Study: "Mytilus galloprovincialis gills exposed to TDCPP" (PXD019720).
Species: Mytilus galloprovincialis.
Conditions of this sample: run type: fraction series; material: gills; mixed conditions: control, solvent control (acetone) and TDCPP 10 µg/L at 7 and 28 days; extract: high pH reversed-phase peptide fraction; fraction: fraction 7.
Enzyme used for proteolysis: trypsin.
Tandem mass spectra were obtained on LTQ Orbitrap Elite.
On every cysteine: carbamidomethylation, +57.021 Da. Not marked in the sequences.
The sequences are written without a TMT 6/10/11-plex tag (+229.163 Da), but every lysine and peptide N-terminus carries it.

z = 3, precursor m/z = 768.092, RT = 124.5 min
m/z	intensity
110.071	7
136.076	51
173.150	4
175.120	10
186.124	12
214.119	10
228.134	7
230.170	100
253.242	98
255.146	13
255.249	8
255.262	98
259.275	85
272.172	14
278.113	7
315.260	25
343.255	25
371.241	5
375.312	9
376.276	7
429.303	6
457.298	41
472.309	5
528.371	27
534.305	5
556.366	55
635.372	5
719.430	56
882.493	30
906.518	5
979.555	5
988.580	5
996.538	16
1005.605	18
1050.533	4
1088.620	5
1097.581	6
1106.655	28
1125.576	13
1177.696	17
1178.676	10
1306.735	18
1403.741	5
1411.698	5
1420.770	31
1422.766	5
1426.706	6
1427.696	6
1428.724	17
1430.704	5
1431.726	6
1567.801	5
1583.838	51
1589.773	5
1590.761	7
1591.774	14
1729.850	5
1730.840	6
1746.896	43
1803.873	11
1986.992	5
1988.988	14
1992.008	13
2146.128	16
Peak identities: 175.120 y_1; 272.172 y_2; 371.241 y_3; 186.124 y_3 2+; 534.305 y_4; 1005.605 y_7; 1106.655 y_8; 1177.696 y_9; 1306.735 y_10; 1420.770 y_11; 1583.838 y_12; 1746.896 y_13; 343.255 b_1; 457.298 b_2; 556.366 b_3; 719.430 b_4; 882.493 b_5; 996.538 b_6; 1125.576 b_7; 1411.698 b_11; 255.146 y_2-NH3; 988.580 y_7-NH3; 1403.741 y_11-NH3; 315.260 a_1; 429.303 a_2; 528.371 a_3; 1097.581 a_7; 214.119 NV internal; 278.113 YN internal; 472.309 GGK internal; 635.372 GGKY internal; 136.076 Y immonium; 230.170 whole tag
Rank 1: INVYYNEATGGKYVPR - secure, 99%
Modified residues: only the fixed ones
Elemental formula: C100[13C]8H166N24[15N]2O29
Theoretical neutral mass: 2301.2523 Da
Explained intensity: 60%
Backbone bonds with an ion: 14 of 15
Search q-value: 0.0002
Residues whose order the peaks leave open: none